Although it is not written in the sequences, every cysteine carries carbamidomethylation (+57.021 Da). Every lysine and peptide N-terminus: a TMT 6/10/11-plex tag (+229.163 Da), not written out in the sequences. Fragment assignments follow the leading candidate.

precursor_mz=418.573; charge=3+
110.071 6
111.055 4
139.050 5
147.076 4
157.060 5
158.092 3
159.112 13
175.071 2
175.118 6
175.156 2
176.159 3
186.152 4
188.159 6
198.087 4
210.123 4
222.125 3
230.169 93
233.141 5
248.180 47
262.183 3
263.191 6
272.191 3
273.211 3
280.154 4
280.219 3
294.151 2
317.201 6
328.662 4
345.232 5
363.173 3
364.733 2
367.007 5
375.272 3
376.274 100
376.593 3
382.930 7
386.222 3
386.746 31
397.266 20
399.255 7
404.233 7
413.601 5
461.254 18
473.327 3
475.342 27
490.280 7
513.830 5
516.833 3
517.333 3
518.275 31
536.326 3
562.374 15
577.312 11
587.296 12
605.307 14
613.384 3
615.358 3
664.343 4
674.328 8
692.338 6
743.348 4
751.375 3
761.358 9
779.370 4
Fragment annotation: {"cleaved tag": 230.169, "b1": 317.201, "y1": 376.274, "b2-H2O": 386.222, "b2": 404.233, "b3": 461.254, "y2": 475.342, "a4": 490.280, "b4": 518.275, "y3": 562.374, "a5": 577.312, "b5-H2O": 587.296, "b5": 605.307, "a6": 664.343, "b6-H2O": 674.328, "b6": 692.338, "a7": 751.375, "b7-H2O": 761.358, "b7": 779.370}
Putative peptide: SSGGSSSVK
Match confidence: secure, 99%
Chemical formula: C46[13C]8H94N12[15N]2O19
Calculated monoisotopic mass: 1252.7029 Da
Matched intensity: 58%
Bond coverage: 8 of 8
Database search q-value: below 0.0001
Species: Homo sapiens
Observed mass: 1252.697 Da
Order taken from the database: none

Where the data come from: Species of origin: Mus musculus. The sample: material: CD4+ T cell blasts; extract: streptavidin affinity purification; mixed: p110δ-AviTag vs control pull-down, unstimulated vs TCR-stimulated. Enzyme: trypsin. Instrument used: Q Exactive Plus. Fragmentation used: HCD.